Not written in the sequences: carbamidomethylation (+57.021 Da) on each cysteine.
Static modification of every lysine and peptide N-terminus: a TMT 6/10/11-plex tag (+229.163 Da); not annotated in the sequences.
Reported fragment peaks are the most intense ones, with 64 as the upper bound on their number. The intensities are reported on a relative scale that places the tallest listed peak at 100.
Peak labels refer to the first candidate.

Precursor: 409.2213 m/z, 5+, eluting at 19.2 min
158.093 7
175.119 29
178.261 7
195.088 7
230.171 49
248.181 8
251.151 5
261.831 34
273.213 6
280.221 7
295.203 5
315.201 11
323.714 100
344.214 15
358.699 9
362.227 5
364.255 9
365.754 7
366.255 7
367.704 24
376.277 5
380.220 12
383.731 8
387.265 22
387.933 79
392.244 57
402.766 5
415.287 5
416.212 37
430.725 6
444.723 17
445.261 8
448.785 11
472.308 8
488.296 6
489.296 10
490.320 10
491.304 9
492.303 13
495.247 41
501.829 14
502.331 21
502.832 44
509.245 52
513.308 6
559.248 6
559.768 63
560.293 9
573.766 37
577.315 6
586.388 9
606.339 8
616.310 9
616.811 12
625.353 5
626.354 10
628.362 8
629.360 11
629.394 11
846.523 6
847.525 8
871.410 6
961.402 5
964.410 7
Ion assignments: 158.093 = y1-NH3; 175.119 = y1; 195.088 = int(HG); 230.171 = whole tag; 251.151 = int(LH); 261.831 = y5+++; 295.203 = y3++; 315.201 = y4-NH3++; 323.714 = y4++; 344.214 = b1; 358.699 = b4++; 383.731 = y5-NH3++; 392.244 = y5++; 415.287 = int(GK); 416.212 = b5++; 444.723 = b6++; 445.261 = b2; 448.785 = y6++; 472.308 = int(GGK); 509.245 = b7++; 513.308 = y7++; 560.293 = b3; 573.766 = b8++; 606.339 = y9++; 629.394 = y4-NH3; 871.410 = b6-NH3
Peptide call: NTDRN(deam)GEELHGGKR (99%)
Calculated mass: 2041.0707 Da; Backbone bonds with an ion: 12 of 13

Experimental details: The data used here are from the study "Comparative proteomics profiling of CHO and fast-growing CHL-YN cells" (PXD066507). Origin (species): Cricetulus griseus. Conditions of this sample: tmt channels: CHO-K1-IgG cells, CHL-YN-IgG cells, lung tissue (triplicates); fraction: 24. Proteins were proteolysed with trypsin. Instrument and fragmentation method: Orbitrap Fusion Lumos, HCD.